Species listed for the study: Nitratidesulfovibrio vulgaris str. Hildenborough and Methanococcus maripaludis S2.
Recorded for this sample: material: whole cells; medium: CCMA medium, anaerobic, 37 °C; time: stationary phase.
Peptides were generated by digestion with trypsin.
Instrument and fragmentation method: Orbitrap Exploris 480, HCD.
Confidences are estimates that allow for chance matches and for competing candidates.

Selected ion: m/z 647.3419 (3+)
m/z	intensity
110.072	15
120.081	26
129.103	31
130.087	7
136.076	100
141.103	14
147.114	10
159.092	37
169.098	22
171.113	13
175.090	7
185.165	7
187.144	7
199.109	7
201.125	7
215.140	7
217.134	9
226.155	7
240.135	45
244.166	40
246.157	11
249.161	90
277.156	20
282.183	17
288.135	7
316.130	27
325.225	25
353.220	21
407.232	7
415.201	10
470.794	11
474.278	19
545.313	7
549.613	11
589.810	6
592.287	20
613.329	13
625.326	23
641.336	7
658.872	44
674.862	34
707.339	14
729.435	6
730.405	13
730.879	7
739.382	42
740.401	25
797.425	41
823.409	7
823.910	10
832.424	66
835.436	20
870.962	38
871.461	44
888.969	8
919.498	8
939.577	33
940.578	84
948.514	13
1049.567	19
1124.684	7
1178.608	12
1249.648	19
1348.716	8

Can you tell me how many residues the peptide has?
Residues: 17.

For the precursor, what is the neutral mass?
1939.004 Da, where the mass equals 3 times (m/z − 1.00728).

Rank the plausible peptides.
YLWEVAETIKDGSGFPK, 90%

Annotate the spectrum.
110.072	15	?
120.081	26	imm(F)
129.103	31	y1-H2O
130.087	7	y1-NH3
136.076	100	imm(Y)
141.103	14	?
147.114	10	y1
159.092	37	imm(W)
169.098	22	?
171.113	13	int(VA)
175.090	7	?
185.165	7	?
187.144	7	int(TI-CO)
199.109	7	?
201.125	7	?
215.140	7	int(TI)
217.134	9	?
226.155	7	y2-H2O
240.135	45	?
244.166	40	y2
246.157	11	?
249.161	90	a2
277.156	20	b2
282.183	17	?
288.135	7	int(WE-CO)
316.130	27	int(WE)
325.225	25	?
353.220	21	?
407.232	7	?
415.201	10	int(WEV)
470.794	11	?
474.278	19	?
545.313	7	?
549.613	11	?
589.810	6	y11++
592.287	20	?
613.329	13	?
625.326	23	y12++
641.336	7	p-H2O+++
658.872	44	?
674.862	34	y13++
707.339	14	y7
729.435	6	?
730.405	13	?
730.879	7	?
739.382	42	y14++
740.401	25	?
797.425	41	?
823.409	7	?
823.910	10	y15-NH3++
832.424	66	y15++
835.436	20	y8
870.962	38	?
871.461	44	?
888.969	8	y16++
919.498	8	?
939.577	33	?
940.578	84	?
948.514	13	y9
1049.567	19	y10
1124.684	7	?
1178.608	12	y11
1249.648	19	y12
1348.716	8	y13
Another precursor seems to contribute: APALPLALAPVMK [z=2] - b2 169.098, b3 240.135, b4 353.220, y4 474.278, y5 545.313, y7 729.435, y9 939.577